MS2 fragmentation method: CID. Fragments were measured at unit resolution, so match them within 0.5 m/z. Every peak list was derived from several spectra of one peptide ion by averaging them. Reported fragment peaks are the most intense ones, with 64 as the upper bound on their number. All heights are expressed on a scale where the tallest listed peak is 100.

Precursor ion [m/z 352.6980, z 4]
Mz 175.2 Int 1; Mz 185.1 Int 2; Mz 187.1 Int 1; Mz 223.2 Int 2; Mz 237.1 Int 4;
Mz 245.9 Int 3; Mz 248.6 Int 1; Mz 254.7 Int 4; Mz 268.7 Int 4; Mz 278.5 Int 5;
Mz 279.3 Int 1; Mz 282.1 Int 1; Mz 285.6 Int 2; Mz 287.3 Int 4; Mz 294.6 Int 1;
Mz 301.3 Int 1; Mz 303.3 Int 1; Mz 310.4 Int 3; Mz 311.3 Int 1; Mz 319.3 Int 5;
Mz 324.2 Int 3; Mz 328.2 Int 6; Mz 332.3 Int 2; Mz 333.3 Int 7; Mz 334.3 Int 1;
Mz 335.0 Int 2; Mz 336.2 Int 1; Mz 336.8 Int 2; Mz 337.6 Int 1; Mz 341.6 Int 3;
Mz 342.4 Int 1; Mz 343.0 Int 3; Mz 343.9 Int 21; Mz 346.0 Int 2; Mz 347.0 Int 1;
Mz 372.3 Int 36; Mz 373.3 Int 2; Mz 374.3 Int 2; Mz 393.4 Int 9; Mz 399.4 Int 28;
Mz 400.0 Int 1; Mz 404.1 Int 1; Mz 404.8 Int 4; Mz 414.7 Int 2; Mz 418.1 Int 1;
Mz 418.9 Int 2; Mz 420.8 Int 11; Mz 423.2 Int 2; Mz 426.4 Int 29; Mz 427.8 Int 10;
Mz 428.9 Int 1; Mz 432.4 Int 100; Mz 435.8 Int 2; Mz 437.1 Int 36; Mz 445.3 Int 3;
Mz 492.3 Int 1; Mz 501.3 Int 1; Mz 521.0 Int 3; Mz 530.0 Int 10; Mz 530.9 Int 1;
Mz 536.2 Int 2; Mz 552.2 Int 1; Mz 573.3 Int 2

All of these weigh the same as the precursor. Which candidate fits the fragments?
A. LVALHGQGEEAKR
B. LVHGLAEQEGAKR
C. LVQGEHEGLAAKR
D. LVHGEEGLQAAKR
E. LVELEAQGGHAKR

The answer is D.

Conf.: near certain, 99%
Identified fragments: 445.3 y4, 343.9 y6++, 372.3 y7++, 437.1 y8++, 530.0 y10++, 399.4 y11+++, 432.4 y12+++, 536.2 b5, 427.8 y8-H2O++, 393.4 y11-H2O+++, 426.4 y12-H2O+++